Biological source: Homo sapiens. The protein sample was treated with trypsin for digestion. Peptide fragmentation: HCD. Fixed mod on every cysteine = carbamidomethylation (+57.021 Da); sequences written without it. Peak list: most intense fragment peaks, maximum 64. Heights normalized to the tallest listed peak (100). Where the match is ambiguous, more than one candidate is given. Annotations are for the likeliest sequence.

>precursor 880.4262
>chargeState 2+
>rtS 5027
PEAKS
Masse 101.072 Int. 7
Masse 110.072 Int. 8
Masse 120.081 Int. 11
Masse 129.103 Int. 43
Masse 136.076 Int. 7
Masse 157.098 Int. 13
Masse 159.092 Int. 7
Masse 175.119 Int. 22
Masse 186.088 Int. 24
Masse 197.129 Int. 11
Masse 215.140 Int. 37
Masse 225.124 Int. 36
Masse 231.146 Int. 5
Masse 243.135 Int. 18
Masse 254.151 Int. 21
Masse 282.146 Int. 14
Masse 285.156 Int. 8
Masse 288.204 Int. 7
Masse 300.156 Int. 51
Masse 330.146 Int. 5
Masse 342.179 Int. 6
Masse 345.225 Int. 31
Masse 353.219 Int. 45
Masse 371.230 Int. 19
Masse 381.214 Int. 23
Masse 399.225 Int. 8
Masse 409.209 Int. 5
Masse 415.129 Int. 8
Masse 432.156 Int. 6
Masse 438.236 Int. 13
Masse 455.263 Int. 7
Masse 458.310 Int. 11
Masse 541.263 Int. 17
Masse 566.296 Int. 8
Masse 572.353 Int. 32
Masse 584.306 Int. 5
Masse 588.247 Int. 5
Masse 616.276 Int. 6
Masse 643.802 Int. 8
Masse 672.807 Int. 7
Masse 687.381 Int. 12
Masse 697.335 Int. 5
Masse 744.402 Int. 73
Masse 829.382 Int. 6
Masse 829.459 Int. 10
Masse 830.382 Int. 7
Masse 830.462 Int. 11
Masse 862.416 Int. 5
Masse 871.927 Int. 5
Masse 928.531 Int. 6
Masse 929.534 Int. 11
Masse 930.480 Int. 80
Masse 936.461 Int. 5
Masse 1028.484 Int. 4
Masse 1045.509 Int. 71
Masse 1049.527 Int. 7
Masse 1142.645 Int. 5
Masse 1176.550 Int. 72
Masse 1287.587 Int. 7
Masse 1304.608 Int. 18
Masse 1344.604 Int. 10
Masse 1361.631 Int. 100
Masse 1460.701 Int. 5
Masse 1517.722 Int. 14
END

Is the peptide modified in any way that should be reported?
Yes, record deamidation on N11.

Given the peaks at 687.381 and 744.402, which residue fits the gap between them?
A residue mass of 57.021, that of glycine (G), matches the observed gap of 57.021.

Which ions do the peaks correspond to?
- y1+ +R, 175.119
- y2+ +L, 288.204
- y3+ +G, 345.225
- y4+ +L, 458.310
- y5+ +N, 572.353
- y6+ +N(+0.98), 687.381
- y7+ +G, 744.402
- y8+ +W, 930.480
- y9+ +D, 1045.509
- y10+ +M, 1176.550
- y11+ +Q, 1304.608
- y12+ +G, 1361.631
- y13+ +V, 1460.701
- y14+ +G, 1517.722
- b2+ +EL, 243.135
- b3+ +G, 300.156
- b4+ +V, 399.225
- b6+ +GQ, 584.306
- y9-NH3+, 1028.484
- y11-NH3+, 1287.587
- y11-H2O++, 643.802
- y12-NH3+, 1344.604
- y12-NH3++, 672.807
- b2-H2O+, 225.124
- b3-H2O+, 282.146
- b4-H2O+, 381.214
- b5-H2O+, 438.236
- b6-H2O+, 566.296
- b7-H2O+, 697.335
- a2+, 215.140
- a4+, 371.230
- int(GV-CO), 129.103
- int(GV), 157.098
- int(GQ), 186.088
- int(VGQ), 285.156
- int(GVGQ), 342.179
- int(GQMD), 432.156
- imm. Q, 101.072
- imm. W, 159.092

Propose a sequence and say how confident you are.
ELGVGQMDWGN(+0.98)NLGLR (confidence 0.95)